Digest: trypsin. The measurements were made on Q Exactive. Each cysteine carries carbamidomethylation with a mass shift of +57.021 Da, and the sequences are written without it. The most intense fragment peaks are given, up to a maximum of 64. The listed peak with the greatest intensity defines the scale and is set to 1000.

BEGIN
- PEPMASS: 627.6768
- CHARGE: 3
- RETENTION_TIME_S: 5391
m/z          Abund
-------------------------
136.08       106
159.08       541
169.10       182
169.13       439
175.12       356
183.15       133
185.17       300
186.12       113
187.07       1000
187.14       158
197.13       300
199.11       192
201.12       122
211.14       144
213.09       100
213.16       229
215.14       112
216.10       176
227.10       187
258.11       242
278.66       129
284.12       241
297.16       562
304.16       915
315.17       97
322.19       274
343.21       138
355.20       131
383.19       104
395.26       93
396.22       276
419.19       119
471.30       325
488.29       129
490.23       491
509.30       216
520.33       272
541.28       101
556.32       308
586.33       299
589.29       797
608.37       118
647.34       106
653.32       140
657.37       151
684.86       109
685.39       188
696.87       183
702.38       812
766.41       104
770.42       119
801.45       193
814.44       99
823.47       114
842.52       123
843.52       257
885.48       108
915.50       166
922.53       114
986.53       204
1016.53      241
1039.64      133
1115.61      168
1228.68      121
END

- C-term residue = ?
  Residue: arginine (R).

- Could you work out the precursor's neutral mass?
  First m/z − 1.00728, then × 3: 1880.009 Da.

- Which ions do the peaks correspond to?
  175.12  y1
304.16  y2
419.19  y3
490.23  y4
589.29  y5
702.38  y6
801.45  y7
915.50  y8
1016.53  y9
1115.61  y10
1228.68  y11
187.07  b2
258.11  b3
653.32  b7
766.41  b8
159.08  a2
169.10  internal-AP
185.17  internal-VL-CO
201.12  internal-VT
213.16  internal-VL
216.10  internal-TN
297.16  internal-PAQ
315.17  internal-VTN
396.22  internal-PAQV
509.30  internal-PAQVL
608.37  internal-PAQVLV

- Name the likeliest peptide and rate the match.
  DAAPAQVLVTNVLVADER - confident

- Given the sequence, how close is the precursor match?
  The expected m/z is 627.6741, making the error +4.4 ppm.

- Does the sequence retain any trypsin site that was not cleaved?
  The peptide contains none.

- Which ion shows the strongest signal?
  m/z 187.07 corresponds to b2, i.e. the first 2 residues (DA), charge 1+.